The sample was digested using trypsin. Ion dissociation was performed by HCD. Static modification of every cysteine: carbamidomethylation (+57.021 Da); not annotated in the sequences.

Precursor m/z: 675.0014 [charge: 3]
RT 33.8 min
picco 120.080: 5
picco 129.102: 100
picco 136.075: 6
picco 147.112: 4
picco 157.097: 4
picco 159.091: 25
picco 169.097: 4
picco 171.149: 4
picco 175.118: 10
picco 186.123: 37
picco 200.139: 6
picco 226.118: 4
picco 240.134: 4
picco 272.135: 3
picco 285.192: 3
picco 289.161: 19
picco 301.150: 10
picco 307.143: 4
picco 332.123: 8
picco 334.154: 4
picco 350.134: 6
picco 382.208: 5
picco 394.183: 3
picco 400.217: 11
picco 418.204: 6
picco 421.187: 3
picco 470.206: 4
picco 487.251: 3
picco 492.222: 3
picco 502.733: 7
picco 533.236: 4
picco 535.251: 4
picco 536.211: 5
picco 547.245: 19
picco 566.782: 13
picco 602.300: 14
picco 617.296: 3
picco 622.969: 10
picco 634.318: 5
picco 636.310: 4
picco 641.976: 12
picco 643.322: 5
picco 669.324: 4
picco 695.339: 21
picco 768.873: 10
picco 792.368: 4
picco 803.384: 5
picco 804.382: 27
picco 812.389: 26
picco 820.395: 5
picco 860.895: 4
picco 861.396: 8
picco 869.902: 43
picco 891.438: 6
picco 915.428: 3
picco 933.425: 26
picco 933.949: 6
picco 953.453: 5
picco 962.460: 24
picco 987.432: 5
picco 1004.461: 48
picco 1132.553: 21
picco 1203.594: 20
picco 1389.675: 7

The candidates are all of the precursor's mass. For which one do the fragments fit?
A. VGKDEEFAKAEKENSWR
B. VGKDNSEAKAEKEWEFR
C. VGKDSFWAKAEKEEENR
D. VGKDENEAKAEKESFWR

VGKDSFWAKAEKEEENR, candidate C.

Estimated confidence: 0.99
Fragment matches: 175.118 -> y1 | 289.161 -> y2 | 418.204 -> y3 | 547.245 -> y4 | 804.382 -> y6 | 933.425 -> y7 | 1004.461 -> y8 | 502.733 -> y8^2 | 1132.553 -> y9 | 566.782 -> y9^2 | 1203.594 -> y10 | 602.300 -> y10^2 | 1389.675 -> y11 | 695.339 -> y11^2 | 768.873 -> y12^2 | 812.389 -> y13^2 | 869.902 -> y14^2 | 933.949 -> y15^2 | 622.969 -> y15^3 | 962.460 -> y16^2 | 641.976 -> y16^3 | 157.097 -> b2 | 285.192 -> b3 | 400.217 -> b4 | 487.251 -> b5 | 634.318 -> b6 | 820.395 -> b7 | 891.438 -> b8 | 272.135 -> y2-17 | 394.183 -> y6-17^2 | 987.432 -> y8-17 | 860.895 -> y14-18^2 | 861.396 -> y14-17^2 | 953.453 -> y16-18^2 | 382.208 -> b4-18 | 617.296 -> b6-17 | 129.102 -> a2 | 669.324 -> parent-17^3 | 186.123 -> GK internal | 200.139 -> AK internal | 301.150 -> GKD internal | 332.123 -> DSF-18 internal | 334.154 -> FW internal | 350.134 -> DSF internal | 421.187 -> SFW internal | 492.222 -> SFWA internal | 536.211 -> DSFW internal | 120.080 -> imm F | 159.091 -> imm W